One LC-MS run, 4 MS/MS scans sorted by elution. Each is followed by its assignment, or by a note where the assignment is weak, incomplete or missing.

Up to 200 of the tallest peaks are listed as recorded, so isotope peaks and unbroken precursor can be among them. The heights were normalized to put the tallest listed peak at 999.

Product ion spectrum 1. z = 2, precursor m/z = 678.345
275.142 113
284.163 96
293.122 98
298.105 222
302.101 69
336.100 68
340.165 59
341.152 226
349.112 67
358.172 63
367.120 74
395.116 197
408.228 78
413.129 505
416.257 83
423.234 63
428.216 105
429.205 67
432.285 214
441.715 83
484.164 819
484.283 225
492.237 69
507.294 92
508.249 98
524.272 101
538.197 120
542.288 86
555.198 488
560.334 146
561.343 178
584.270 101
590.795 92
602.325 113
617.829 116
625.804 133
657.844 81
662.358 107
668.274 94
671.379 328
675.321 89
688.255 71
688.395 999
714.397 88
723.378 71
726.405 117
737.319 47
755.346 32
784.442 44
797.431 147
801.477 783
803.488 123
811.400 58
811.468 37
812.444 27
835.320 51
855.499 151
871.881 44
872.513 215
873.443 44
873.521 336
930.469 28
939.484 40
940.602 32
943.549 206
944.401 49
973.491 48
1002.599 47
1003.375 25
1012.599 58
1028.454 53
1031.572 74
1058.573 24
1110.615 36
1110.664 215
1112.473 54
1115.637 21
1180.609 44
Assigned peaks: none made
Peptide call: unidentified

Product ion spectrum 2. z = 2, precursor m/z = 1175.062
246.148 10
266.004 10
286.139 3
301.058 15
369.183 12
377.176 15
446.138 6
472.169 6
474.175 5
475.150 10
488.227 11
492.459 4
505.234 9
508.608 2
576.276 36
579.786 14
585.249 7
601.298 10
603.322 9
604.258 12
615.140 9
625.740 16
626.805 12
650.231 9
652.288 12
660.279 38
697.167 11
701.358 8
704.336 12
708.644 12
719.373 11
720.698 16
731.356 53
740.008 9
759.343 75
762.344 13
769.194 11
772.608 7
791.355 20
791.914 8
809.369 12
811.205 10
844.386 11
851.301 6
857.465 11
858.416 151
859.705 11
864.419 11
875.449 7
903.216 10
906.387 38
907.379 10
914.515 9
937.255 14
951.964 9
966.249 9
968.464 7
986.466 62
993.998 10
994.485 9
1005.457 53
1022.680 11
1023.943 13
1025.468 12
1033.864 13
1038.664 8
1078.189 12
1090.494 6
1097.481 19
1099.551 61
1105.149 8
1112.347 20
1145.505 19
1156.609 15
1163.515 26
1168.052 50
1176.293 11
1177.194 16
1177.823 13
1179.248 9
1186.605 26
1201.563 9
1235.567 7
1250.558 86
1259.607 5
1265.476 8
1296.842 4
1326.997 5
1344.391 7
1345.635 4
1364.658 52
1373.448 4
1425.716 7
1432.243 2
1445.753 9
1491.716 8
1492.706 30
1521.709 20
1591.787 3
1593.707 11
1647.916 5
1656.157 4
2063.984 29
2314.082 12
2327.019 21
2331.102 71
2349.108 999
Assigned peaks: none made
Peptide call: unassigned

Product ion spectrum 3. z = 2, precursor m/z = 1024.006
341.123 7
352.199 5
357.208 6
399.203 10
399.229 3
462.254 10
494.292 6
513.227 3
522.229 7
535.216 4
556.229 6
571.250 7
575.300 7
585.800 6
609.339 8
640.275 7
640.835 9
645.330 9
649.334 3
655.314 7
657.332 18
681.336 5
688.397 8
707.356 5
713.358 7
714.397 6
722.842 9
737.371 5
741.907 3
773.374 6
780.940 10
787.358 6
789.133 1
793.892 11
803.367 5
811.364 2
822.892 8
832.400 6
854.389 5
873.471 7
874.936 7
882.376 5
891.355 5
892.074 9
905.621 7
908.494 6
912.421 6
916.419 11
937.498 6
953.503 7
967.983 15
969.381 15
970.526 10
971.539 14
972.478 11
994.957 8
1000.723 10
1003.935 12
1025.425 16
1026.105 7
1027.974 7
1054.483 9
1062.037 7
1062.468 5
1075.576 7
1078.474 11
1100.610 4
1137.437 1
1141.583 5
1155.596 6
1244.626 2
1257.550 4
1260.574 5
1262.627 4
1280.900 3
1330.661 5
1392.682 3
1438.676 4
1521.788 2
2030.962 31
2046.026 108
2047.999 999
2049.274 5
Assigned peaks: none made
Peptide call: no peptide assigned

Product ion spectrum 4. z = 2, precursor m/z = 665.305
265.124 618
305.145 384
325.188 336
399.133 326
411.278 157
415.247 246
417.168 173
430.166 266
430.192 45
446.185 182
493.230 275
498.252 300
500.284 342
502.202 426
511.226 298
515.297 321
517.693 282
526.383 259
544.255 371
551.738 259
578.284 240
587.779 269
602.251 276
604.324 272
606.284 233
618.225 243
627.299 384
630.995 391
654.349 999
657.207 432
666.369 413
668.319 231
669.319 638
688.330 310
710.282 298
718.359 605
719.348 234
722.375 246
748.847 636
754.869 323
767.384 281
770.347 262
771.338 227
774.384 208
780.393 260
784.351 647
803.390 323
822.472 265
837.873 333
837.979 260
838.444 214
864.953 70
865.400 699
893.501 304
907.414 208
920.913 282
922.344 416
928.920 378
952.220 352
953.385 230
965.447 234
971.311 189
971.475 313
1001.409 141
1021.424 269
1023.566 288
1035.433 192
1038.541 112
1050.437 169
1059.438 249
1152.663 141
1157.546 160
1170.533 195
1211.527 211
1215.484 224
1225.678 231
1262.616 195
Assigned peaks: none made
Peptide call: no confident match

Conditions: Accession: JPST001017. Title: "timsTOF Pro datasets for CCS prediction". In terms of species, the sample is from Escherichia coli. Tryptic digest of E. coli proteins, SCX StageTip fractionation, LC-MS/MS on timsTOF Pro with trapped ion mobility. Conditions of this sample: run type: fraction series; extract: tryptic digest, SCX StageTip fractionation; fraction: SCX fraction 2. The proteins were cleaved with trypsin. Measurements were performed with timsTOF Pro as the instrument.